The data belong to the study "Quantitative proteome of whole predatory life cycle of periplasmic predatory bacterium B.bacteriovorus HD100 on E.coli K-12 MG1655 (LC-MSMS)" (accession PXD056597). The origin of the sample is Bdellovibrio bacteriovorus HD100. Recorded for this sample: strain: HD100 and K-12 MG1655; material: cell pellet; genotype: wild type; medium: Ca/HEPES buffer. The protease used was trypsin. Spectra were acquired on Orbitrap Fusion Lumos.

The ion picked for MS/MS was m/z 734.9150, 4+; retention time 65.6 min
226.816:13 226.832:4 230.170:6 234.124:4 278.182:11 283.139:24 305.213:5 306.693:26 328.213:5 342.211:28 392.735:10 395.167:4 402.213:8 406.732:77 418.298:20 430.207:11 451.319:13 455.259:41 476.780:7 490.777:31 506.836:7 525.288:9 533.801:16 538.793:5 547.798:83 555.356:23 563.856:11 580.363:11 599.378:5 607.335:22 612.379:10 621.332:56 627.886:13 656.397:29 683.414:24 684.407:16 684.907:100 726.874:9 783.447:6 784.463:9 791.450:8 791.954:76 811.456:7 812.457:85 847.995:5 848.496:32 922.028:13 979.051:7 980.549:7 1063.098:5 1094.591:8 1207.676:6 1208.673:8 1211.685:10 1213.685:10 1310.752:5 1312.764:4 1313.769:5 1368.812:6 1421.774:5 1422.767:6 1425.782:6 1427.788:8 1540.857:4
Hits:
  [+304.2071]-LHGAEPANFLDVGGGANK[+304.2071]EK[+304.2071] [0.99]
Elemental formula: C112[13C]21H213N29[15N]6O38
Share of listed intensity explained: 81%
Cleavages seen: 18 of 19
From protein: Succinate--CoA ligase [ADP-forming] subunit beta (sucC, Q6MGW1)
Position in protein: 278-297
Measured neutral mass: 2935.631 Da
Order not shown by the fragments: D11-V12
Matched peaks: [(278.182, "b2++"), (283.139, "int. PAN"), (305.213, "whole tag"), (306.693, "b3++"), (342.211, "b4++"), (395.167, "int. HGAE"), (406.732, "b5++"), (418.298, "b1"), (430.207, "int. PANF"), (451.319, "y1"), (455.259, "b6++"), (490.777, "b7++"), (506.836, "y3++"), (538.793, "b8-H2O++"), (547.798, "b8++"), (555.356, "b2"), (563.856, "y4++"), (580.363, "y2"), (599.378, "y5++"), (612.379, "b3"), (621.332, "b9++"), (627.886, "y6++"), (656.397, "y7++"), (683.414, "b4"), (684.907, "y8++"), (726.874, "b11-NH3++"), (783.447, "y10-NH3++"), (784.463, "a5"), (791.954, "y10++"), (812.457, "b5"), (848.496, "y11++"), (922.028, "y12++"), (979.051, "y13++"), (980.549, "b7"), (1063.098, "y15++"), (1094.591, "b8"), (1368.812, "y8")]